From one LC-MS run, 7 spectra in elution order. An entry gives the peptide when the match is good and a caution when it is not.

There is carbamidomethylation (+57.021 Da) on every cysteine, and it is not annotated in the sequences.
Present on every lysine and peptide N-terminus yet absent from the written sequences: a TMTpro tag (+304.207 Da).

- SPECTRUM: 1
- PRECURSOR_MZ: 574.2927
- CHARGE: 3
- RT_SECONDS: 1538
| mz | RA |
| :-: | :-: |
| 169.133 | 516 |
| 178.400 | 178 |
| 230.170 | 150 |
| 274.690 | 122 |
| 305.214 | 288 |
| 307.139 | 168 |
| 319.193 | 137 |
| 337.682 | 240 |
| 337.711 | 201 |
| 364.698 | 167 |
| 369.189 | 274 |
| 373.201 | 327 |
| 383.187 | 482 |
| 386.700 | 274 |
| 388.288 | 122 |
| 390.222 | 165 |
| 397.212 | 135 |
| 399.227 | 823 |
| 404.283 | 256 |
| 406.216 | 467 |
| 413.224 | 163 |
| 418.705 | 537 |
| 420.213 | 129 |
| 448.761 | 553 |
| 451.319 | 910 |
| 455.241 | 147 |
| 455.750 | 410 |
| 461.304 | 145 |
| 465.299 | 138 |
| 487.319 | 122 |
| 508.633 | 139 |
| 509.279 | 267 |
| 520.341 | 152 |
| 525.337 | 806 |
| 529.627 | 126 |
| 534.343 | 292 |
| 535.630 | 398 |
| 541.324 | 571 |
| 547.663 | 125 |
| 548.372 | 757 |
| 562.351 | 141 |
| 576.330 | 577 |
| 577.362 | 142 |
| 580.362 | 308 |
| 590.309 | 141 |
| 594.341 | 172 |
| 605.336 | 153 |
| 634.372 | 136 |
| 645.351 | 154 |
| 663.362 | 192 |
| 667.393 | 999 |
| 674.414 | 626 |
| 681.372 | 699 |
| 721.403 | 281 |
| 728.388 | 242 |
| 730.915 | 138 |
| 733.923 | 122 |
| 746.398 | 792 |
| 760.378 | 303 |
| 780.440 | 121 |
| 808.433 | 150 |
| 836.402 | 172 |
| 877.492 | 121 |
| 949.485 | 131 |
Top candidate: YHCAIPGS[Phospho]K (prob. 90%)
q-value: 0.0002
Peak identities: y1 451.319, y4-H3PO4 674.414, b4++ 418.705, b3++ 383.187, whole tag 305.214, y4++ 386.700, y4-H3PO4++ 337.711, b4 836.402, b2 605.336, y2-H3PO4 520.341, y3-H3PO4 577.362, b5 949.485

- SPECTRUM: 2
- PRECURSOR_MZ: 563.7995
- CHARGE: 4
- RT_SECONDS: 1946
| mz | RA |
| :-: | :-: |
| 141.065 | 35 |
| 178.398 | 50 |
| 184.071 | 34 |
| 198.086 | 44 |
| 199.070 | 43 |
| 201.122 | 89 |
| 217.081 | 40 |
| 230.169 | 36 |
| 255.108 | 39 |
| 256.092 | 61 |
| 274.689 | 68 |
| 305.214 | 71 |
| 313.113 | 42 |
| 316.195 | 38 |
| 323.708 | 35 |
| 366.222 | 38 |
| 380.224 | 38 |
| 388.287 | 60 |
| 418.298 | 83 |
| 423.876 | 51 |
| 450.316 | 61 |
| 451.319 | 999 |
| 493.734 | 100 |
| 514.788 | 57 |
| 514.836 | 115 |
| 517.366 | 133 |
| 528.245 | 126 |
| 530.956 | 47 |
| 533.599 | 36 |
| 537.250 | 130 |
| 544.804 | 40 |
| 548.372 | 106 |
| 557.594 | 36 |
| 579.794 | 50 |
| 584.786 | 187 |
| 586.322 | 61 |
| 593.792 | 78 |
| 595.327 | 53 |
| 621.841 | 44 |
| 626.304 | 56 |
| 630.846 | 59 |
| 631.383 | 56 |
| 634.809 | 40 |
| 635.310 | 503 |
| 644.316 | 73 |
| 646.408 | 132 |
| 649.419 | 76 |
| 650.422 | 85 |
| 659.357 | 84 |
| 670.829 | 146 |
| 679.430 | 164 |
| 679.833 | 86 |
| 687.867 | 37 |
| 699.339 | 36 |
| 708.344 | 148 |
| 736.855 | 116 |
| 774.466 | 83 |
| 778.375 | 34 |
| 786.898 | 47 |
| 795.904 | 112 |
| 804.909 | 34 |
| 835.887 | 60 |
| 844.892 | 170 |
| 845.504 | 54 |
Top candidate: RS[Phospho]TQESLTAGGTDLK (prob. 55%) / RST[Phospho]QESLTAGGTDLK (prob. 40%)
Peak identities (first sequence): y1 451.319, b8-H2O++ 635.310, b7-H2O++ 584.786, b13++ 844.892, y3 679.430, b10++ 708.344, b9-H2O++ 670.829, b6++ 537.250, b6-H2O++ 528.245, b11++ 736.855, b13-H3PO4++ 795.904, b5++ 493.734, internal SL 201.122, b9++ 679.833, b10-H3PO4++ 659.357, b7++ 593.792, b8++ 644.316, whole tag 305.214, b13-H2O++ 835.887, b9-H3PO4++ 630.846, b3-H3PO4 631.383, b8-H3PO4++ 595.327, internal ES-H2O 199.070, internal ES 217.081, b7-H3PO4++ 544.804, b3-H3PO4++ 316.195, b4-H3PO4++ 380.224, b11-H3PO4++ 687.867, b10-H2O++ 699.339, b12-H2O++ 778.375

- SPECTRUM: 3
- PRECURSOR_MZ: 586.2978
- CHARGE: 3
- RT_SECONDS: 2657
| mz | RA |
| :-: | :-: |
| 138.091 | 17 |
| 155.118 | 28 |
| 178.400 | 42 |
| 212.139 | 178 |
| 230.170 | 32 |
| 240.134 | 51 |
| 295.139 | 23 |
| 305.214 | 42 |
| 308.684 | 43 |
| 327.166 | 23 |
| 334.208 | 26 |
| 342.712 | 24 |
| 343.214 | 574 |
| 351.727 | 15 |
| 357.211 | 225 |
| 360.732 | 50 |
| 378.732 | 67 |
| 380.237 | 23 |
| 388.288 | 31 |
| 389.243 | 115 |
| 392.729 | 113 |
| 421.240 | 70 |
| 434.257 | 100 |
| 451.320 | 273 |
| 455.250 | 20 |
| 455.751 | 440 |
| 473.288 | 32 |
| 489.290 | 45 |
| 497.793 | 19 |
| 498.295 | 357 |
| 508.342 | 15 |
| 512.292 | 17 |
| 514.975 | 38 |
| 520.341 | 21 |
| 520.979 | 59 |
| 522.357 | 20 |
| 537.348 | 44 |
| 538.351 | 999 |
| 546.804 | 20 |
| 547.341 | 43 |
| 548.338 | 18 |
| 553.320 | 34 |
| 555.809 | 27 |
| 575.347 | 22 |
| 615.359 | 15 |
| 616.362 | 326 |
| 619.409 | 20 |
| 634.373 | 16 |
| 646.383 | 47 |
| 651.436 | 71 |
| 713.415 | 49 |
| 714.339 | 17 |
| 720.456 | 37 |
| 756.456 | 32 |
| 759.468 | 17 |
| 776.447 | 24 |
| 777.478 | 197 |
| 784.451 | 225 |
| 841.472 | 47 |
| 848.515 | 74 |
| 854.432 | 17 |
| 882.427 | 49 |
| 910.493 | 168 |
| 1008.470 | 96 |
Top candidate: ELS[Phospho]PAGS[Phospho]ISK (prob. 99%)
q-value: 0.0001
Peak identities: y2 538.351, b3-H3PO4 616.362, y1 451.320, b5-H3PO4 784.451, y5-H3PO4 777.478, y5-H3PO4++ 389.243, b1 434.257, b7-H3PO4 1008.470, y6-H3PO4 848.515, y3 651.436, y4-H3PO4++ 360.732, b5 882.427, b4-H3PO4 713.415, b6-H3PO4 841.472, b2 547.341, whole tag 305.214, y4-H3PO4 720.456, y7-H3PO4++ 473.288, y2-H2O 520.341, b3 714.339, a5 854.432

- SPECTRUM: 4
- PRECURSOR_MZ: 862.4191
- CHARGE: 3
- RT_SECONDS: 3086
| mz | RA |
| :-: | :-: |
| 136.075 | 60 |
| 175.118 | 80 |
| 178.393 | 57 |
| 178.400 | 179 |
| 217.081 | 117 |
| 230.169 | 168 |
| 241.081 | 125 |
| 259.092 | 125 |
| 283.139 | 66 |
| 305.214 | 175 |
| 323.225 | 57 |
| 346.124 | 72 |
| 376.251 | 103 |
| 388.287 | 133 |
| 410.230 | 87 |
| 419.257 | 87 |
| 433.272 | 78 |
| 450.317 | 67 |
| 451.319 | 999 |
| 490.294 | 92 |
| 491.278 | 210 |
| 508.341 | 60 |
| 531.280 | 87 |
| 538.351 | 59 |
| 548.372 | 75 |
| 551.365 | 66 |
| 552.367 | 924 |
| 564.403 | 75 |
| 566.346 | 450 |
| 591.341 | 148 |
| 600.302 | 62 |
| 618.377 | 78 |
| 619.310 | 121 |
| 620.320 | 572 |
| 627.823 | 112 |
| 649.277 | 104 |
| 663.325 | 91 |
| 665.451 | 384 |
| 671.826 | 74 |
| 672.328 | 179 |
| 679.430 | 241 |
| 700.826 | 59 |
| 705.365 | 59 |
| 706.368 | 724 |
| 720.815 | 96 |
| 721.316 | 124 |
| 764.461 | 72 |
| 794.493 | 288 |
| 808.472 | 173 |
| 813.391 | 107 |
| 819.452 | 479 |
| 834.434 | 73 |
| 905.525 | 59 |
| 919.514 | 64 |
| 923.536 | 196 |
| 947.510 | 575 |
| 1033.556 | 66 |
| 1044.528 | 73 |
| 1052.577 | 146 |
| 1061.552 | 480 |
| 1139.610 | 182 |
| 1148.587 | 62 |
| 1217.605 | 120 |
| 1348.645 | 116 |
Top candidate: NATDLQNSS[Phospho]MSEEELTK (prob. 95%)
Peak identities: y1 451.319, y2 552.367, b4 706.368, b6 947.510, b7 1061.552, b5 819.452, y3 665.451, y4 794.493, y5 923.536, y7 1139.610, whole tag 305.214, b3 591.341, y6 1052.577, internal EE 259.092, internal EE-H2O 241.081, b9-H3PO4 1217.605, internal TD 217.081, b10-H3PO4 1348.645, b2 490.294, b1 419.257, b7-NH3 1044.528, internal SEE 346.124, a7 1033.556, a6 919.514, b8 1148.587, y5-H2O 905.525

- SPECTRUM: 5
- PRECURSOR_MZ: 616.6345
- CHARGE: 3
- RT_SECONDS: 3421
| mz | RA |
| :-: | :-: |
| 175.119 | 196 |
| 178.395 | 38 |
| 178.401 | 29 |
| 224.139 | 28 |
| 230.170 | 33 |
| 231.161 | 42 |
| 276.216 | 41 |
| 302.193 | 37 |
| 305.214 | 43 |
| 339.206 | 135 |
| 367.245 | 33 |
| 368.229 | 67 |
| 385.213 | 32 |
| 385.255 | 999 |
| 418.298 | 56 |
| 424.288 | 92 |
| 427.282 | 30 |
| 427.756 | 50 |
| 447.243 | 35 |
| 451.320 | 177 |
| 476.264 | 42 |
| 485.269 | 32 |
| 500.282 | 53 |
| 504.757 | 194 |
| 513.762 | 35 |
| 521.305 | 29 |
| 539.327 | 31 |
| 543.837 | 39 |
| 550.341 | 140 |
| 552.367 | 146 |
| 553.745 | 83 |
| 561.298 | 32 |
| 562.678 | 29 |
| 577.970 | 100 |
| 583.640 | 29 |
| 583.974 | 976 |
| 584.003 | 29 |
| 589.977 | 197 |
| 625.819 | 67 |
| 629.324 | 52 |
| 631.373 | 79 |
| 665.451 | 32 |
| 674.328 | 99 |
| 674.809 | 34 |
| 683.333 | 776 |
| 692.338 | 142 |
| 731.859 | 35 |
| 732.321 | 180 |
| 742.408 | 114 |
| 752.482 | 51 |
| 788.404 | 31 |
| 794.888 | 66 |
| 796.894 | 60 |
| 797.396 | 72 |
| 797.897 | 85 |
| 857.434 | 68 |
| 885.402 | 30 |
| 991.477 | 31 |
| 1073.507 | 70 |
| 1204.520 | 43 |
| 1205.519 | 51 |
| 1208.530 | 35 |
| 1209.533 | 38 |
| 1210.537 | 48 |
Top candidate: RFS[Phospho]SEDLEDPLR (prob. 99%)
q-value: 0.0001
Peak identities: y3 385.255, precursor-H3PO4+++ 583.974, b9-H3PO4++ 683.333, y1 175.119, b6-H3PO4++ 504.757, b9++ 732.321, b3-H3PO4++ 339.206, y6 742.408, b6++ 553.745, y9 1073.507, y7 857.434, b8-H3PO4++ 625.819, y3-NH3 368.229, y4 500.282, y5 629.324, whole tag 305.214, b1++ 231.161, b10-H3PO4++ 731.859, b5-H3PO4++ 447.243, b8++ 674.809, y3-H2O 367.245, b7-H3PO4++ 561.298, b11-H3PO4++ 788.404

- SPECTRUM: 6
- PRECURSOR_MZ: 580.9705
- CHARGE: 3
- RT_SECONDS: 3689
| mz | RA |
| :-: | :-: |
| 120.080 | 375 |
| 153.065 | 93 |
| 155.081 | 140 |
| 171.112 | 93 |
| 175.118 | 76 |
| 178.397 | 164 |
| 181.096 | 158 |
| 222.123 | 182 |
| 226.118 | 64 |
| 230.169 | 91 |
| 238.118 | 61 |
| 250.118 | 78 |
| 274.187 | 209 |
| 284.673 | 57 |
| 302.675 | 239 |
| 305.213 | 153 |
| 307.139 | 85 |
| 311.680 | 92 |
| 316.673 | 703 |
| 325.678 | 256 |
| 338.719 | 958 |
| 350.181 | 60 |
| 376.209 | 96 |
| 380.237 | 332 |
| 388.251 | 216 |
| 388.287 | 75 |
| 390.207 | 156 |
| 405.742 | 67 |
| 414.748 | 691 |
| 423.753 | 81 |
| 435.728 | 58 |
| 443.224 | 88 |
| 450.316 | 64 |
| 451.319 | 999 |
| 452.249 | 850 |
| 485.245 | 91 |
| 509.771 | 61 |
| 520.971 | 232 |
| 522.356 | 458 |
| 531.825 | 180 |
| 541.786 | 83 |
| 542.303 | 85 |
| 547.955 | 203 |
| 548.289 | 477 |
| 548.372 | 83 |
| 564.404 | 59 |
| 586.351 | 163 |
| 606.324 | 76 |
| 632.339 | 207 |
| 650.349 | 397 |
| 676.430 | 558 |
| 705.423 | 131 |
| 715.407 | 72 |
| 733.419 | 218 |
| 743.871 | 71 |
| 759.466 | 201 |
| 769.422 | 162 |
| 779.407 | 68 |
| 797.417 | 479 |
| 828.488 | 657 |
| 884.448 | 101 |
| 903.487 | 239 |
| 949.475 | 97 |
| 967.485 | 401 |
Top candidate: M[Oxidation]PTFST[Phospho]PGAK (prob. 99%)
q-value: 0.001
Peak identities: y1 451.319, y4++ 338.719, b1 452.249, y4 676.430, b4 797.417, y2 522.356, b6-H3PO4 967.485, b3 650.349, immonium F 120.080, y5-H3PO4++ 380.237, b4-CH4SO 733.419, b3-H2O 632.339, y5-H3PO4 759.466, b3-CH4SO 586.351, a4 769.422, whole tag 305.213, internal PG 155.081, b5 884.448, y6-H3PO4++ 423.753, b4-H2O 779.407, internal PGA 226.118

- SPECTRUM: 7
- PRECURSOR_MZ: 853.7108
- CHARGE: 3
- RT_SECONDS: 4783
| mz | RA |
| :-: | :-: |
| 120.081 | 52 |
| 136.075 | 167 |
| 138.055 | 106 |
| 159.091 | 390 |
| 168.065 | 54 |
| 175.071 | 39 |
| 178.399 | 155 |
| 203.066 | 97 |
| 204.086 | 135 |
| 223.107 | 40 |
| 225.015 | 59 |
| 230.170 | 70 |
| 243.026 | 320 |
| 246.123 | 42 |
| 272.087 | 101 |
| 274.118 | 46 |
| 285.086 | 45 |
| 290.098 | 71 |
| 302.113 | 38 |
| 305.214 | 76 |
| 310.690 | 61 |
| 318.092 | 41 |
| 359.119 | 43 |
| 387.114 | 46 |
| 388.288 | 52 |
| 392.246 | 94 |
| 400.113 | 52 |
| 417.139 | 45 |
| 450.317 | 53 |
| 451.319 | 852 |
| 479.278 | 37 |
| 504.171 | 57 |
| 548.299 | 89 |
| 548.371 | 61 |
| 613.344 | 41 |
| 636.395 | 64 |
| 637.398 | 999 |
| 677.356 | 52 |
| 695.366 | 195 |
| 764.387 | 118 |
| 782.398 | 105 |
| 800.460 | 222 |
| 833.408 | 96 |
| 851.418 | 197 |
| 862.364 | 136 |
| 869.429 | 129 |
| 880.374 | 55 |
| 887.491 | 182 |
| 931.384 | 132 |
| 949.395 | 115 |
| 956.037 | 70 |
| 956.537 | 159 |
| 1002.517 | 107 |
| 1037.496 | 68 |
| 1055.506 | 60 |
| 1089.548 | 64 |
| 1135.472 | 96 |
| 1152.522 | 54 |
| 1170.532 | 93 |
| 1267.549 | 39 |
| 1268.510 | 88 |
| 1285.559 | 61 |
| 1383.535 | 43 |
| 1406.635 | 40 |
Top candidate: SSS[Phospho]FSSWDDSSDSYWK (prob. 95%)
Peak identities: y2 637.398, y1 451.319, immonium W 159.091, y3 800.460, b4-H3PO4 695.366, y4 887.491, immonium Y 136.075, b5-H2O 862.364, b6-H3PO4 869.429, b6-H2O 949.395, y5 1002.517, b5-H3PO4 782.398, internal DSS-H2O 272.087, internal DS 203.066, b7-H2O 1135.472, b1 392.246, b8-H3PO4 1170.532, b3-H3PO4 548.299, b8 1268.510, whole tag 305.214, internal DSS 290.098, y6 1089.548, y2-NH3++ 310.690, b9-H3PO4 1285.559, b7-H3PO4 1055.506, internal SWDD 504.171, b5 880.374, immonium F 120.081, internal SW 274.118, internal WDD 417.139, b9 1383.535, internal SW-CO 246.123, internal DDS 318.092, y9 1406.635, internal SS 175.071, internal WD 302.113, b2 479.278

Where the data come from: Source organism: Homo sapiens. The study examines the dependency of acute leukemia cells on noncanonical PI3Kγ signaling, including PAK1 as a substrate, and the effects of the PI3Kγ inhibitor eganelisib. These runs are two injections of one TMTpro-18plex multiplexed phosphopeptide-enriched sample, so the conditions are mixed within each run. Urea lysis, reduction/alkylation, LysC/trypsin digestion, TMTpro-18plex labelling, Fe-NTA phosphopeptide enrichment (mini-phos), StageTip desalting; nanoLC on Accucore C18 column, Orbitrap Fusion Lumos with FAIMSpro, high-resolution MS2. Conditions of this sample: extract: phosphopeptide enrichment (Fe-NTA). The digestion used trypsin. Instrument and fragmentation method: Orbitrap Fusion Lumos, HCD.